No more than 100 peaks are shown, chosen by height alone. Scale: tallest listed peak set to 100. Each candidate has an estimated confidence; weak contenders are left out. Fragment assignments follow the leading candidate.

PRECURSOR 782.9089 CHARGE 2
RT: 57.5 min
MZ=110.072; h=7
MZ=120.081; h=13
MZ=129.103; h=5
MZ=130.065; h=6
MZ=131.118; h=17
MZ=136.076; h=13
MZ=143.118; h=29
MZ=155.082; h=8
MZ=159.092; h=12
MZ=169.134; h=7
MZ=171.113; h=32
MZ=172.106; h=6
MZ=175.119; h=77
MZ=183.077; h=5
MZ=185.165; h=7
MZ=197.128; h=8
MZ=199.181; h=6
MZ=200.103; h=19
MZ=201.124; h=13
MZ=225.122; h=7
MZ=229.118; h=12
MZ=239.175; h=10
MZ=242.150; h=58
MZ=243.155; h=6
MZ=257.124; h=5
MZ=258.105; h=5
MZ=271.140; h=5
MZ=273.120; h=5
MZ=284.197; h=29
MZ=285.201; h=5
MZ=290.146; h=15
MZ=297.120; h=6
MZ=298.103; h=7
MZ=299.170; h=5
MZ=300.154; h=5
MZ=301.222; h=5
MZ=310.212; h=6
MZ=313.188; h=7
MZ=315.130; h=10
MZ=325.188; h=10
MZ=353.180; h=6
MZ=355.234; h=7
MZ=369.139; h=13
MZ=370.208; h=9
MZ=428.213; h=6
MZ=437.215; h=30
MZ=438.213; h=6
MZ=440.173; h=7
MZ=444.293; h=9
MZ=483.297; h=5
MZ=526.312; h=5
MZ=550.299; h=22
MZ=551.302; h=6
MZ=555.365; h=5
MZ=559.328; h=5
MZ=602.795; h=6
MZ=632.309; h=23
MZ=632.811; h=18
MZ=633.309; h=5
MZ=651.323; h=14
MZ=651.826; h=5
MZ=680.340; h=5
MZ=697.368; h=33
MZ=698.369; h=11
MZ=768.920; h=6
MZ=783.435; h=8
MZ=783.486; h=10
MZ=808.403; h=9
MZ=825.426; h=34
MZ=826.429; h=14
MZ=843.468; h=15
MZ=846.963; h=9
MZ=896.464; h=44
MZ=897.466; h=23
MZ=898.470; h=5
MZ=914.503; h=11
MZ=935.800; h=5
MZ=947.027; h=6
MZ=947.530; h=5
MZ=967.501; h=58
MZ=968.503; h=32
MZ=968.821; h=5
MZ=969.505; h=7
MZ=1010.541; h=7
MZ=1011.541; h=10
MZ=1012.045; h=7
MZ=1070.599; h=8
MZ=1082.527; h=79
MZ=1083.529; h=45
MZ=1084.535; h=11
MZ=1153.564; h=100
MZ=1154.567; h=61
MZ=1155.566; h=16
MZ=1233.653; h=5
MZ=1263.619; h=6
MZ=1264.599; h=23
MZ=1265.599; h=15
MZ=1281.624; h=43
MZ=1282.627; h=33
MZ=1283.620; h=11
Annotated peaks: y1+ = 175.12 | y2+ = 290.15 | y3+ = 437.22 | y4+ = 550.30 | y5+ = 697.37 | y6+ = 825.43 | y7+ = 896.46 | y8+ = 967.50 | y9+ = 1082.53 | y10+ = 1153.56 | y11+ = 1281.62 | b2+ = 171.11 | b3+ = 284.20 | b5+ = 483.30 | y2-NH3+ = 273.12 | y5-NH3+ = 680.34 | y6-NH3+ = 808.40 | y11-H2O+ = 1263.62 | y11-NH3+ = 1264.60 | y11-H2O++ = 632.31 | a2+ = 143.12 | int QA-CO = 172.11 | int QA = 200.10 | int IQ = 242.15 | int AAQ = 271.14 | int IQA = 313.19 | int QAD = 315.13 | int LIQ = 355.23 | int IQAD = 428.21 | imm. F = 120.08 | int IQ M+1 = 243.16 | b3+ M+1 = 285.20 | y4+ M+1 = 551.30 | y11-H2O++ M+1 = 632.81 | y11-H2O++ M+2 = 633.31 | y5+ M+1 = 698.37 | y6+ M+1 = 826.43 | y7+ M+1 = 897.47 | y7+ M+2 = 898.47 | y8+ M+1 = 968.50 | y8+ M+2 = 969.51 | y9+ M+1 = 1083.53 | y9+ M+2 = 1084.54 | y10+ M+1 = 1154.57 | y10+ M+2 = 1155.57 | y11-NH3+ M+1 = 1265.60 | y11+ M+1 = 1282.63 | y11+ M+2 = 1283.62
Candidate peptides:
  GLIQADAAQFLFDR (0.99)
PTMs: none
Formula: C71H109N19O21
Monoisotopic mass: 1563.8045 Da
Precursor mass error: -0.8 ppm
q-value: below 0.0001
Source protein: Aminoglycoside phosphotransferase (FRAAL4065, Q0RIG2)
Protein positions: 189-202
Organism: Frankia alni
Precursor neutral mass: 1563.803 Da

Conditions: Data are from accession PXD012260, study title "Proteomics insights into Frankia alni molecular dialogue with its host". The sample comes from Frankia alni ACN14a. Conditions of this sample: strain: ACN14a. Enzyme used for proteolysis: trypsin. The peptides were measured on Q Exactive.